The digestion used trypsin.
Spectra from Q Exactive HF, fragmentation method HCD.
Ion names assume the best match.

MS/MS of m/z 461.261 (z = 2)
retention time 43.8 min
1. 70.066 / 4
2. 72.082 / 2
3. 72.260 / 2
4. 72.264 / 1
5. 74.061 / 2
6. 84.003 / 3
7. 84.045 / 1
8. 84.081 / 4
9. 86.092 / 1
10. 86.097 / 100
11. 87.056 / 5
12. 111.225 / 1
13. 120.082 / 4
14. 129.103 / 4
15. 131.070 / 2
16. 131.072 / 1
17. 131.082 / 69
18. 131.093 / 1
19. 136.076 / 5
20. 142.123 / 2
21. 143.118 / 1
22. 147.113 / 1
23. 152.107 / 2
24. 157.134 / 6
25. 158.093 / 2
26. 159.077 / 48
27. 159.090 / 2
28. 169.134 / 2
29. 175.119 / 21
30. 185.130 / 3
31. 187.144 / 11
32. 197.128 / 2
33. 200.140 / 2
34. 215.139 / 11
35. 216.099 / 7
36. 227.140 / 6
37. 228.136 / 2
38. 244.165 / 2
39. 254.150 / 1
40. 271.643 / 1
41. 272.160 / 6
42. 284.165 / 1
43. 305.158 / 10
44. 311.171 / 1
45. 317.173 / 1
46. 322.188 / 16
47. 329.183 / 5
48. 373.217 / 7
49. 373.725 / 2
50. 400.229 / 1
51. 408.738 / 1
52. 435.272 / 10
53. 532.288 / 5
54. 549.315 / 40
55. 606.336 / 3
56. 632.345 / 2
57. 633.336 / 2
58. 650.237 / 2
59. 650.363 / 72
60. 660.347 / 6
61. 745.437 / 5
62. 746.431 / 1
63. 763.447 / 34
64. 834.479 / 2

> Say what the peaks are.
[(175.119, "y1 +R"), (322.188, "y2 +F"), (435.272, "y3 +I"), (549.315, "y4 +N"), (650.363, "y5 +T"), (763.447, "y6 +L"), (834.479, "y7 +A"), (159.077, "b2 +SA"), (272.160, "b3 +L"), (158.093, "y1-NH3"), (305.158, "y2-NH3"), (532.288, "y4-NH3"), (633.336, "y5-NH3"), (317.173, "y5-NH3²⁺"), (745.437, "y6-H2O"), (408.738, "y7-H2O²⁺"), (254.150, "b3-H2O"), (131.082, "a2"), (244.165, "a3"), (157.134, "internal-AL-CO"), (185.130, "internal-AL"), (187.144, "internal-LT-CO"), (197.128, "internal-LT-H2O"), (200.140, "internal-NI-CO"), (215.139, "internal-LT"), (216.099, "internal-TN"), (228.136, "internal-NI"), (311.171, "internal-LTN-H2O"), (329.183, "internal-LTN"), (74.061, "Imm-T"), (86.097, "Imm-L/I"), (87.056, "Imm-N"), (120.082, "Imm-F")]

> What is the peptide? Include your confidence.
SALTNIFR (very high)

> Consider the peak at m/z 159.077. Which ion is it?
The peak at m/z 159.077 belongs to b2, i.e. the first 2 residues (SA), charge 1+.

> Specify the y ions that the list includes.
y1, y2, y3, y4, y5, y6 and y7.

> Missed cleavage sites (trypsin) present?
There are none.